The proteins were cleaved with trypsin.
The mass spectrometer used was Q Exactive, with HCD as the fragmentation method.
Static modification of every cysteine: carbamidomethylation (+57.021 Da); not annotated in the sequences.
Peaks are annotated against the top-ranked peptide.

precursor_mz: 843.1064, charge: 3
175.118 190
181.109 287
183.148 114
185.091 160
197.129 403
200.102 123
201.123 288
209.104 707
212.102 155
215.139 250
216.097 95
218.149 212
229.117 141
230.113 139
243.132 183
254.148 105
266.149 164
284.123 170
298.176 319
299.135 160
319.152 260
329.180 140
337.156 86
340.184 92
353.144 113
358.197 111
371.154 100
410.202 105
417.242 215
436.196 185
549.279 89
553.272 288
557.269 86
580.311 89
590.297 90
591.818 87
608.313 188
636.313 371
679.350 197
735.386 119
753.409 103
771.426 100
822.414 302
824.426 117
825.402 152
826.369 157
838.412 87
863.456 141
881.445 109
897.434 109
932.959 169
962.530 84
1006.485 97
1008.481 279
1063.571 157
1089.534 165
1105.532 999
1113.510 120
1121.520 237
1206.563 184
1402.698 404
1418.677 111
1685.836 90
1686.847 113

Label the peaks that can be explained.
y2 +AK at 218.149, y4 +AQ at 417.242, y8 at 863.456, y9 +V at 962.530, y10 +T at 1063.571, b2 +HA at 209.104, b3 +Q at 337.156, b6 +GTI at 608.313, b7 +A at 679.350, b7++ at 340.184, b17++ at 897.434, b18++ +A at 932.959, b19++ +F at 1006.485, y2-NH3 at 201.123, y3-NH3 at 329.180, y11-H2O++ at 591.818, b3-H2O at 319.152, b6-H2O at 590.297, b8-NH3 at 825.402, b11-H2O++ at 557.269, a2 at 181.109

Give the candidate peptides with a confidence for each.
1. HAQGTIAYTTSPVHTVEAFVAQAK - 99%

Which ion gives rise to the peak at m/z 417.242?
The annotation at m/z 417.242 is y4, which stands for the last 4 residues (AQAK), charge 1+.

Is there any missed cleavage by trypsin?
None were missed.

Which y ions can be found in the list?
y2, y4, y8, y9 and y10.

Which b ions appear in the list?
b2, b3, b6, b7, b17, b18 and b19.